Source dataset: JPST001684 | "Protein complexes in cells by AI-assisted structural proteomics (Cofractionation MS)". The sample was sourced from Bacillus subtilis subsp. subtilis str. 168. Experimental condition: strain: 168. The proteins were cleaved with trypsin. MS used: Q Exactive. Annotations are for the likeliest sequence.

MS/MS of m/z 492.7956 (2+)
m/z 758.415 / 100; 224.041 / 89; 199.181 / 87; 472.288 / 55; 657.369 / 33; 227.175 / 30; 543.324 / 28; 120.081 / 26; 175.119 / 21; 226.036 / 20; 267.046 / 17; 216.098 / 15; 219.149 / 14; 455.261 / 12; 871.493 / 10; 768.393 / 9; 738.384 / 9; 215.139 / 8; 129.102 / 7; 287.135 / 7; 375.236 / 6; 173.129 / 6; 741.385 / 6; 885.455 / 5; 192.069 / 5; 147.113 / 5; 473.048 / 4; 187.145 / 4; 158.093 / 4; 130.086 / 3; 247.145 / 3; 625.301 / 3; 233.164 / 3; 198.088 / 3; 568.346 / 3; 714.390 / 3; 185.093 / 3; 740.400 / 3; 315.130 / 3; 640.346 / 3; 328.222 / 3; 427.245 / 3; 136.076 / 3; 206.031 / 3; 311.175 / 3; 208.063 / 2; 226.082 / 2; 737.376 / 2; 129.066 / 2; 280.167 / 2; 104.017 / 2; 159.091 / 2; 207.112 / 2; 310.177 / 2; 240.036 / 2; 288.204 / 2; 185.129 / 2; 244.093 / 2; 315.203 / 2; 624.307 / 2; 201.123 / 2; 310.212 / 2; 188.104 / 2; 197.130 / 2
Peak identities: 158.093 -> y1-NH3, 173.129 -> int(SI-CO), 175.119 -> y1, 185.093 -> int(PS), 187.145 -> int(LT-CO), 188.104 -> int(TN-CO), 197.130 -> int(LT-H2O), 198.088 -> int(TN-H2O), 199.181 -> a2, 201.123 -> int(SI), 215.139 -> int(LT), 216.098 -> int(TN), 227.175 -> b2, 287.135 -> int(TNA), 288.204 -> y2, 310.212 -> b3-H2O, 328.222 -> b3, 375.236 -> y3, 427.245 -> y8-H2O²⁺, 455.261 -> y4-NH3, 472.288 -> y4, 543.324 -> y5, 640.346 -> y6-NH3, 657.369 -> y6, 740.400 -> y7-H2O, 741.385 -> y7-NH3, 758.415 -> y7, 871.493 -> y8
Sequences that fit:
1. LLTNAPSIR: 99%
Modified residues: none | Mass error: +0.3 ppm | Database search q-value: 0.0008 | Protein match: Lysine--tRNA ligase (lysS, P37477) | Position in protein: 480-488 | Species: Bacillus subtilis | Peptide ends: one end was not made by the enzyme | Stretches of unproven order: none